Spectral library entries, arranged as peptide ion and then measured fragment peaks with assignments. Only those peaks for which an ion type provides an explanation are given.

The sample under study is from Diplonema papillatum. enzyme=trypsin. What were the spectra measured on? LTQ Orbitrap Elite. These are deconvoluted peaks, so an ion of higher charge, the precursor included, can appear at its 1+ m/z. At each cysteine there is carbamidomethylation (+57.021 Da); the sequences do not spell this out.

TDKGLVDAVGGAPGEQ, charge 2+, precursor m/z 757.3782
147.078 / 10% "y1"
258.111 / 3% "y2-H2O"
276.122 / 4% "y2"
284.126 / 9% "PGE internal"
402.202 / 2% "b4"
412.185 / 6% "y4-H2O"
413.170 / 2% "y4-NH3"
430.196 / 100% "y4"
501.238 / 4% "y5"
507.283 / 2% "b11++"
515.287 / 4% "b5"
558.261 / 3% "y6"
614.359 / 7% "b6"
615.280 / 12% "y7"
714.355 / 4% "y8"
729.387 / 5% "b7"
748.398 / 3% "p-H2O++"
748.887 / 3% "p-NH3++"
785.397 / 2% "y9"
800.429 / 6% "b8"
899.490 / 19% "b9"
938.498 / 2% "b10-H2O"
956.524 / 3% "b10"
1013.550 / 3% "b11"
1056.580 / 4% "a12"
1066.574 / 4% "b12-H2O"
1084.573 / 68% "b12"
1367.697 / 17% "b15"
Certainty: almost certain